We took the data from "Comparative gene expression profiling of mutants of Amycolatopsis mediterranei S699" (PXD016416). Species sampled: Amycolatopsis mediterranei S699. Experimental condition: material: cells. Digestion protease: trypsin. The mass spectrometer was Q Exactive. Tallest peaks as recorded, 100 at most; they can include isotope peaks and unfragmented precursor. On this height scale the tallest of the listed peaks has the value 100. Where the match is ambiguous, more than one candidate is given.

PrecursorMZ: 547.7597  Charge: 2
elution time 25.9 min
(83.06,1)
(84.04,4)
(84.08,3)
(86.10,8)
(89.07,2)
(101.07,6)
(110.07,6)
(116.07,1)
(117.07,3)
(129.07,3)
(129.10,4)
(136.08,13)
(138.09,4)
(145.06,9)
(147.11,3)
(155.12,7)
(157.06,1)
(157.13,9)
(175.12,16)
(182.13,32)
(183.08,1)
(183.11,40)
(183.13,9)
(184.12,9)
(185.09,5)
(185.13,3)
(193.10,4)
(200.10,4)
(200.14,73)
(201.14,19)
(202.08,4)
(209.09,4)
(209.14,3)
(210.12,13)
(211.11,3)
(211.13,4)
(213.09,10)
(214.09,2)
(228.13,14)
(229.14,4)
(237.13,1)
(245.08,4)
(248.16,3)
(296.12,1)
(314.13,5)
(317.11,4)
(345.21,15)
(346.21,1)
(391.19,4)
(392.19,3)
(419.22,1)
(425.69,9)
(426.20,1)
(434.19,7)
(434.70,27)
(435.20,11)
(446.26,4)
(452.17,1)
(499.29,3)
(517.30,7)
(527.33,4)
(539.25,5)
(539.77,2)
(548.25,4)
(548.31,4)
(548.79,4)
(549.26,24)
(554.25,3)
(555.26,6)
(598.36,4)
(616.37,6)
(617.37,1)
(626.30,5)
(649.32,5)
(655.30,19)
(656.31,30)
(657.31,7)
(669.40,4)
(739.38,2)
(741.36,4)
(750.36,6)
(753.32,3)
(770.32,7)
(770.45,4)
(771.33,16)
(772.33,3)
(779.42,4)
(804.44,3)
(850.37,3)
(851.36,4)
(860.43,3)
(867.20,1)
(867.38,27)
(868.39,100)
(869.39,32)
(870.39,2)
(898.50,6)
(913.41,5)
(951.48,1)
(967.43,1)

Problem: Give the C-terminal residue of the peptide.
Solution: Arginine, written R.

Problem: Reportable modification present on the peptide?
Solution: No, none to report.

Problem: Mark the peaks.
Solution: 84.04 = imm. E-H2O; 101.07 = a(1); 136.08 = imm. Y; 175.12 = y(1); 200.14 = a(2); 201.14 = a(2) M+1; 210.12 = b(2)-H2O; 211.11 = b(2)-NH3; 211.13 = b(2)-H2O M+1; 228.13 = b(2); 229.14 = b(2) M+1; 296.12 = int(PDT-H2O); 314.13 = int(PDT); 391.19 = y(3); 434.19 = y(7) 2+; 539.25 = precursor-NH3 2+; 554.25 = y(4); 655.30 = y(5); 867.38 = y(7)

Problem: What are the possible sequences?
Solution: QVPDTYSER (firm, 99%)

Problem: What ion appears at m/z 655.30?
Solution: m/z 655.30 corresponds to y(5), i.e. the last 5 residues (TYSER), charge 1+.

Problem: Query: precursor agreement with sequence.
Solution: The mass error is +0.8 ppm, as the calculated m/z is 547.7593.

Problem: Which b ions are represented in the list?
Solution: b2.

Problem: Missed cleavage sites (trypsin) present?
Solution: Missed cleavages: none.